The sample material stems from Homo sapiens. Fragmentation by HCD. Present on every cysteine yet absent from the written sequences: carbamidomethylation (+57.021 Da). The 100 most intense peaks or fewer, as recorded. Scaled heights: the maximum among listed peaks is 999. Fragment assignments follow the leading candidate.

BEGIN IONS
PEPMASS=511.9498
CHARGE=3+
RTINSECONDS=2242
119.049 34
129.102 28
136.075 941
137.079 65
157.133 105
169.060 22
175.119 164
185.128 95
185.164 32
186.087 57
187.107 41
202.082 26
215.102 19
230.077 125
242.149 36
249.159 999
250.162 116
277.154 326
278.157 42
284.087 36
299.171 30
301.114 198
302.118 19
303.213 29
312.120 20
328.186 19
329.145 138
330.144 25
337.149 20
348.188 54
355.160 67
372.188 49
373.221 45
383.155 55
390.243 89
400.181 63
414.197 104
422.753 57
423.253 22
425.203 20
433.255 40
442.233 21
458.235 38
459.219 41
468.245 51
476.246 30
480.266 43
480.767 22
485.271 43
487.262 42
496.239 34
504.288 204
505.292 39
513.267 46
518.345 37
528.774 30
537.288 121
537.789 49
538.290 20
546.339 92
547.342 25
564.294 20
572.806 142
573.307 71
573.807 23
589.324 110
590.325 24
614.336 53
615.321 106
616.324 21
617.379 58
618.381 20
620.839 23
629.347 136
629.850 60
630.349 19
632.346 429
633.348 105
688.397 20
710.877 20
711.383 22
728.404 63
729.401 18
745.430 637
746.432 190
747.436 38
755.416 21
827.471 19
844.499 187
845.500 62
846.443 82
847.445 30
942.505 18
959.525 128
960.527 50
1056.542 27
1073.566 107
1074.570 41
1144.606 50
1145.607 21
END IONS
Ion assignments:
* 175.119 = y1
* 303.213 = y2
* 504.288 = y4
* 632.346 = y5
* 745.430 = y6
* 373.221 = y6^2+
* 844.499 = y7
* 422.753 = y7^2+
* 959.525 = y8
* 480.266 = y8^2+
* 1073.566 = y9
* 537.288 = y9^2+
* 572.806 = y10^2+
* 629.347 = y11^2+
* 710.877 = y12^2+
* 277.154 = b2
* 1144.606 = b10
* 487.262 = y4-NH3
* 614.336 = y5-H2O
* 615.321 = y5-NH3
* 728.404 = y6-NH3
* 827.471 = y7-NH3
* 942.505 = y8-NH3
* 1056.542 = y9-NH3
* 528.774 = y9-NH3^2+
* 564.294 = y10-NH3^2+
* 620.839 = y11-NH3^2+
* 249.159 = a2
* 157.133 = int(LA-CO)
* 185.128 = int(LA)
* 186.087 = int(AN)
* 187.107 = int(DV-CO)
* 202.082 = int(NS)
* 215.102 = int(DV)
* 230.077 = int(ND)
* 242.149 = int(IQ)
* 299.171 = int(LAN)
* 301.114 = int(AND)
* 328.186 = int(DVI)
* 329.145 = int(NDV)
* 400.181 = int(ANDV)
* 414.197 = int(LAND)
* 458.235 = int(QNSK)
* 136.075 = Y immonium
* 137.079 = Y immonium M+1
* 250.162 = a2 M+1
* 278.157 = b2 M+1
* 302.118 = int(AND) M+1
* 423.253 = y7^2+ M+1
* 480.767 = y8^2+ M+1
* 505.292 = y4 M+1
* 537.789 = y9^2+ M+1
* 538.290 = y9^2+ M+2
* 573.307 = y10^2+ M+1
* 573.807 = y10^2+ M+2
* 616.324 = y5-NH3 M+1
* 629.850 = y11^2+ M+1
* 630.349 = y11^2+ M+2
* 633.348 = y5 M+1
* 711.383 = y12^2+ M+1
* 746.432 = y6 M+1
* 747.436 = y6 M+2
* 845.500 = y7 M+1
* 960.527 = y8 M+1
* 1074.570 = y9 M+1
* 1145.607 = b10 M+1
What it could be:
1) LYLANDVIQNSKR	99%
PTMs: none; Chemical formula: C67H112N20O21; Mass error: -2.3 ppm; Intensity explained: 84%; Measured neutral mass: 1532.828 Da; Order not fixed by the main ion series: none